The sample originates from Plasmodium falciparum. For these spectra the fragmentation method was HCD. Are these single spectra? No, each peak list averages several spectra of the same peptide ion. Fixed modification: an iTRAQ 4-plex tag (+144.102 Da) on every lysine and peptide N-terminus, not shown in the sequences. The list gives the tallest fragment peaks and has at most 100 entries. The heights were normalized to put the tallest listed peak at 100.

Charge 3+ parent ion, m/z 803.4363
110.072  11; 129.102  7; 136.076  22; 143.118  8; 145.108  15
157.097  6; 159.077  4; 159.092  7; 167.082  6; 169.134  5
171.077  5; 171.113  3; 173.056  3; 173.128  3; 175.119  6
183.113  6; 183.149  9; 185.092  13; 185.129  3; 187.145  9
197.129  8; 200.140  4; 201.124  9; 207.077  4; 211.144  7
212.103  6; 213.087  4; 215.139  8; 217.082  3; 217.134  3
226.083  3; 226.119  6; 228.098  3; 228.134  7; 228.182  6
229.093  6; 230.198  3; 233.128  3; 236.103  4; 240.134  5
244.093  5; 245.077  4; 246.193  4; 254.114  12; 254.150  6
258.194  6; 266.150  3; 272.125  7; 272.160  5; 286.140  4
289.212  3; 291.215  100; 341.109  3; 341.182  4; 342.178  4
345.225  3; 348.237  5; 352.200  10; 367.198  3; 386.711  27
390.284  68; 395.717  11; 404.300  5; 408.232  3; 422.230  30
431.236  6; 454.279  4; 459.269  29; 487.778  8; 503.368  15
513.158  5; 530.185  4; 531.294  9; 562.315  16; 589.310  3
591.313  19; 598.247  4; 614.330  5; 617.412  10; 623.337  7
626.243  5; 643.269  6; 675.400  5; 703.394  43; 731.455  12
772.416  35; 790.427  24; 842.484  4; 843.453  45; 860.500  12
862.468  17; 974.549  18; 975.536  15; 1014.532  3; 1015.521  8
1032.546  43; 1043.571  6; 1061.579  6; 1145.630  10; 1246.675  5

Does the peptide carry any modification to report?
No, none.

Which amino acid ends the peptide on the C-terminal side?
Lysine (K)

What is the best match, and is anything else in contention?
LSNMISALSTTIGDENNIVK (prob. 0.99)

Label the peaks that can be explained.
internal IG-CO at 143.118, cleaved tag at 145.108, internal SA at 159.077, internal IG at 171.113, internal GD at 173.056, internal IS-CO at 173.128, internal IS-H2O at 183.113, internal AL at 185.129, internal TI-CO at 187.145, internal TI-H2O at 197.129, internal NI-CO at 200.140, internal IS at 201.124, internal TI at 215.139, internal DE-CO at 217.082, internal EN-H2O at 226.083, internal NI at 228.134, internal NN at 229.093, a1 at 230.198, internal EN at 244.093, internal DE at 245.077, internal ISA-H2O at 254.150, b1 at 258.194, internal ISA at 272.160, internal IGD at 286.140, y1 at 291.215, internal NNI at 342.178, b2 at 345.225, y2 at 390.284, b3 at 459.269, y3 at 503.368, y4 at 617.412, a5 at 675.400, b5 at 703.394, y5 at 731.455, b6-H2O at 772.416, b6 at 790.427, y6-H2O at 842.484, b7-H2O at 843.453, y6 at 860.500, b8 at 974.549, b8 isotope at 975.536, y8-H2O at 1014.532, y8-NH3 at 1015.521, y8 at 1032.546, b9-H2O at 1043.571, b9 at 1061.579, y9 at 1145.630, y10 at 1246.675

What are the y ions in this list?
y1, y2, y3, y4, y5, y6, y8, y9 and y10.

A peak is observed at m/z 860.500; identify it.
m/z 860.500 is y6: the last 6 residues (ENNIVK), charge 1+.